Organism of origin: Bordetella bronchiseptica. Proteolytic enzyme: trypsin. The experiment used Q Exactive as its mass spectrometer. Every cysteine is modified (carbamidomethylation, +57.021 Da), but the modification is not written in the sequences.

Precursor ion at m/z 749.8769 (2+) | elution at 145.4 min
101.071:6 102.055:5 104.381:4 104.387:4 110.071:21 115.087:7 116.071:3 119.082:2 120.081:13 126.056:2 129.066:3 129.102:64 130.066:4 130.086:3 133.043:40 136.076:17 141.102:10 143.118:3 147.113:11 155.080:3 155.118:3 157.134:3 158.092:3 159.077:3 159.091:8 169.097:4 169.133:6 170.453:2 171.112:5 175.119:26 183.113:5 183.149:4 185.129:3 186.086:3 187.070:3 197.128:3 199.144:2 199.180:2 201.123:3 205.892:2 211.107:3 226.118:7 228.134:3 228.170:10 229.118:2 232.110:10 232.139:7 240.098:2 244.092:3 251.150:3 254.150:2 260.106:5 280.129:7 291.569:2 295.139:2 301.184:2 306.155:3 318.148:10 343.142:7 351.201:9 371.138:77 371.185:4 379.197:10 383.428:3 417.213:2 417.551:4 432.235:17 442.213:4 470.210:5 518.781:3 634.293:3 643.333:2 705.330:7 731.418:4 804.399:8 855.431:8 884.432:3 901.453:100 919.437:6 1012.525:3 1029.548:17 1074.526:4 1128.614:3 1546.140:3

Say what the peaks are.
- 175.119: y1
- 432.235: y3
- 634.293: y5
- 705.330: y6
- 804.399: y7
- 901.453: y8
- 1029.548: y9
- 1128.614: y10
- 211.107: b2
- 371.138: b3
- 470.210: b4
- 158.092: y1-17
- 884.432: y8-17
- 1012.525: y9-17
- 183.113: a2
- 343.142: a3
- 442.213: a4
- 143.118: int(VA-28)
- 159.077: int(AS)
- 169.133: int(PV-28)
- 171.112: int(VA)
- 187.070: int(DA)
- 197.128: int(PV)
- 228.170: int(VK)
- 232.110: int(VC-28)
- 260.106: int(VC)
- 101.071: Q immonium
- 133.043: C(cam) immonium
- 159.091: W immonium

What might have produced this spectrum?
- (pyro)-QVCVKPVASDAWR, probability 0.99

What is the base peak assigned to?
Peak at m/z 901.453, assigned y8: the last 8 residues (PVASDAWR), charge 1+.